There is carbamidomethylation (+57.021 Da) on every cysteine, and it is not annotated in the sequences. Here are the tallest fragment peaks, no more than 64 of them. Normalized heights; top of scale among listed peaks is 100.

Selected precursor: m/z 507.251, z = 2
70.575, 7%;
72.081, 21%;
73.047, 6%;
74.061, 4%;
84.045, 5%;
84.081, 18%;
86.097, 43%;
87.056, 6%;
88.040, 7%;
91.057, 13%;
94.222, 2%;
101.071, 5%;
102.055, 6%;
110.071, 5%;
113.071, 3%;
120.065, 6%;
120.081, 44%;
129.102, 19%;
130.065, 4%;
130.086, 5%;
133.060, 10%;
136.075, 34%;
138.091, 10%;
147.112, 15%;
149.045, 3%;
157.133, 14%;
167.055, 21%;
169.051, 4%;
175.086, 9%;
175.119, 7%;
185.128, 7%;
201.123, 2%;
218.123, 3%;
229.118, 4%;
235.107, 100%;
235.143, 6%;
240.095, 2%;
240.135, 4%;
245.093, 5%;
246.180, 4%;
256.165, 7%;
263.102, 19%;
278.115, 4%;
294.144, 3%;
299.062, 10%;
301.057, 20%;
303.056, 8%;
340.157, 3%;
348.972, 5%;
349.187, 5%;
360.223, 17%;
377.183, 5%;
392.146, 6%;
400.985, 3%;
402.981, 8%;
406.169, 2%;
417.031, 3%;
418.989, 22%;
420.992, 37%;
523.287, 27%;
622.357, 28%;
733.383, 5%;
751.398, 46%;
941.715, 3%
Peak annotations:
- 147.112: y1 +K
- 246.180: y2 +V
- 360.223: y4 +GG
- 523.287: y5 +Y
- 622.357: y6 +V
- 751.398: y7 +E
- 263.102: b2 +DF
- 392.146: b3 +E
- 129.102: y1-H2O
- 130.086: y1-NH3
- 733.383: y7-H2O
- 245.093: b2-H2O
- 88.040: a1
- 235.107: a2
- 201.123: int EV-CO
- 229.118: int EV
- 278.115: int YGG
- 377.183: int VYGG
- 72.081: imm. V
- 84.045: imm. E-H2O
- 84.081: imm. K-NH3
- 102.055: imm. E
- 120.081: imm. F
- 136.075: imm. Y
Possible peptides:
- DFEVYGGVK | 99%
Modified residues: none; Theoretical neutral mass: 1012.4866 Da; Share of listed intensity explained: 56%; Protein: Outer membrane receptor for ferrienterochelin and colicins (SAMN05444388_108106, A0A1M5RDD6); Measured neutral mass: 1012.487 Da

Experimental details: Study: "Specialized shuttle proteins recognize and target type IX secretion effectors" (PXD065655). The material is from Flavobacterium johnsoniae. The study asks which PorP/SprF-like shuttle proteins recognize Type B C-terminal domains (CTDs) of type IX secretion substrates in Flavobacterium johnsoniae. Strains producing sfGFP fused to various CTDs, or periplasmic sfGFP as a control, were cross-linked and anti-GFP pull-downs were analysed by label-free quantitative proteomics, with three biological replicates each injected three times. Proteins were digested with trypsin. Instrument for these spectra: Q Exactive Plus. Charge deconvolution was applied to those fragments whose charge was readable.